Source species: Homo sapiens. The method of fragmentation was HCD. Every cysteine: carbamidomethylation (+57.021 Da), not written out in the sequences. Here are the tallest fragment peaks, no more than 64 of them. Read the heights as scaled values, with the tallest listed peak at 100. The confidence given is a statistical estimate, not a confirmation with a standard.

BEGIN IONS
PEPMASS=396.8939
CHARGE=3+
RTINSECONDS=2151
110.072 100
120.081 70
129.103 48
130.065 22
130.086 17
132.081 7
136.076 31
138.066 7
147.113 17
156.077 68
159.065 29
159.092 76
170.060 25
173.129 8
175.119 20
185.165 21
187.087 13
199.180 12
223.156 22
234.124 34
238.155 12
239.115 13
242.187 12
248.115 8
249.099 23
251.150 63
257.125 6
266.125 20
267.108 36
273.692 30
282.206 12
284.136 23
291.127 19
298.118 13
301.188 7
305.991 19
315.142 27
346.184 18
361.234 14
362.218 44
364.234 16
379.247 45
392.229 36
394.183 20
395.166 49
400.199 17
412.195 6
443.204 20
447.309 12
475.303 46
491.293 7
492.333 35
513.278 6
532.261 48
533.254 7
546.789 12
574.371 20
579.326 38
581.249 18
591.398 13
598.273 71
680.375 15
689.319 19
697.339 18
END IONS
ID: KLHLVWQQH [99%]
Modified residues: none
Molecular formula: C56H85N17O12
Calculated mass: 1187.6564 Da
Precursor mass error: +2.9 ppm
Backbone bonds with an ion: 7 of 8
Source protein: E3 ubiquitin-protein ligase UBR1 (UBR1, Q8IWV7)
Organism: Homo sapiens
Precursor neutral mass: 1187.660 Da
Order not shown by the fragments: K1-L2
Peak annotations: imm H 110.07 | y1-H2O 138.07 | y1 156.08 | imm W 159.09 | internal LH-CO 223.16 | b4-NH3^2+ 238.16 | b2 242.19 | internal LH 251.15 | internal QQ 257.13 | y2-H2O 266.13 | y2-NH3 267.11 | y2 284.14 | y4-NH3^2+ 291.13 | b3-H2O 361.23 | b3-NH3 362.22 | internal LHL 364.23 | b3 379.25 | y3-H2O 394.18 | y3-NH3 395.17 | y3 412.20 | internal WQQ 443.20 | b4-NH3 475.30 | b4 492.33 | b5-NH3 574.37 | y4-NH3 581.25 | b5 591.40 | y4 598.27 | y5 697.34